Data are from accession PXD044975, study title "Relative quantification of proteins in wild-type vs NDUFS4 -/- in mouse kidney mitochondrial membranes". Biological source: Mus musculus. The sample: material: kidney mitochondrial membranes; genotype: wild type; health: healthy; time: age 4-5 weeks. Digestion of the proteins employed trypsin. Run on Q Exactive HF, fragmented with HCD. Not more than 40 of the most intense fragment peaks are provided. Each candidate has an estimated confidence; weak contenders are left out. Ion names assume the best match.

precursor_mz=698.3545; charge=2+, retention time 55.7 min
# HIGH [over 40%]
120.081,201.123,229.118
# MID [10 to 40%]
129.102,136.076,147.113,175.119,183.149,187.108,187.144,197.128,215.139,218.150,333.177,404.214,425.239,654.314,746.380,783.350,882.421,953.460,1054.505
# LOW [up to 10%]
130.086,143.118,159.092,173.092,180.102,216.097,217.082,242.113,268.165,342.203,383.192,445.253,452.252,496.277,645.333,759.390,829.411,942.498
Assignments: 129.102 y1-H2O | 130.086 y1-NH3 | 136.076 Imm-Y | 147.113 y1 | 173.092 int TA | 187.144 int LT-CO | 197.128 int LT-H2O | 201.123 a2 | 215.139 int LT | 217.082 int ES | 218.150 y2 | 229.118 b2 | 333.177 y3 | 342.203 b3 | 404.214 y4 | 425.239 b4-H2O | 496.277 b5-H2O | 654.314 y6 | 783.350 y7 | 882.421 y8 | 953.460 y9 | 1054.505 y10
Ranked matches: {"DLLTAVESYAN(deam)AK": "99%"}
Elemental formula: C61H98N14O23; Precursor mass error: +1.1 ppm; Matched intensity: 68%; Protein match: Kynurenine 3-monooxygenase (Kmo, Q91WN4); Species: Mus musculus; Residues the ladder does not order: D1-L2, S8-Y9